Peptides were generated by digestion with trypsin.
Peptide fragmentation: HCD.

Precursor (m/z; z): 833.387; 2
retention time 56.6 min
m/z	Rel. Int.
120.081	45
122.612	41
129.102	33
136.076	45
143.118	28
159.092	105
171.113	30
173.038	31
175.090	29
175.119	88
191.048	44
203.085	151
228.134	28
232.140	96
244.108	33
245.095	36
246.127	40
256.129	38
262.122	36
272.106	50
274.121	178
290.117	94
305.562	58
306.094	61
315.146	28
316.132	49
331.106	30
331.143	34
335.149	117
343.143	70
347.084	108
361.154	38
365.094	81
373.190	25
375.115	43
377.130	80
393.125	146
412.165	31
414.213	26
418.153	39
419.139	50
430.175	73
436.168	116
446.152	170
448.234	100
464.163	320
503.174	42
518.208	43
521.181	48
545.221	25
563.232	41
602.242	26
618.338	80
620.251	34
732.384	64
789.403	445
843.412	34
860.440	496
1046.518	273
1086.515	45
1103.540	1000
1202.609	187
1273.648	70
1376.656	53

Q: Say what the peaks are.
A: internal AV-CO (143.118) | immonium W (159.092) | internal AV (171.113) | b2-H2O+ (173.038) | internal CV-CO (175.090) | y1+ (175.119) | b2+ (191.048) | internal CV (203.085) | internal AVG (228.134) | y2+ (232.140) | internal GW (244.108) | a3+ (262.122) | b3-H2O+ (272.106) | internal VCA (274.121) | b3+ (290.117) | internal CVC (306.094) | internal GWA (315.146) | internal CAVG (331.143) | y3+ (335.149) | internal VCAV (373.190) | b4-H2O+ (375.115) | internal CVCA (377.130) | b4+ (393.125) | internal AVGW (414.213) | a5+ (436.168) | b5-H2O+ (446.152) | y4+ (448.234) | b5+ (464.163) | b6-H2O+ (545.221) | b6+ (563.232) | b7-H2O+ (602.242) | y6+ (618.338) | b7+ (620.251) | y7+ (732.384) | y8+ (789.403) | y9-NH3+ (843.412) | y9+ (860.440) | y10+ (1046.518) | y11-NH3+ (1086.515) | y11+ (1103.540) | y12+ (1202.609) | y13+ (1273.648) | y14+ (1376.656)

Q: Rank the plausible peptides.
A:
* SCVCAVGWAGNGLLCGR, 99%

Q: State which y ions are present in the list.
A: y1, y2, y3, y4, y6, y7, y8, y9, y10, y11, y12, y13 and y14.

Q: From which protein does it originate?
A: Cartilage oligomeric matrix protein (Comp, Q9R0G6), residues 250 to 266; number of other genes with the same peptide: 1.

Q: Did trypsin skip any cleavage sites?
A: Missed cleavages: none.

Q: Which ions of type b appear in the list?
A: b2, b3, b4, b5, b6 and b7.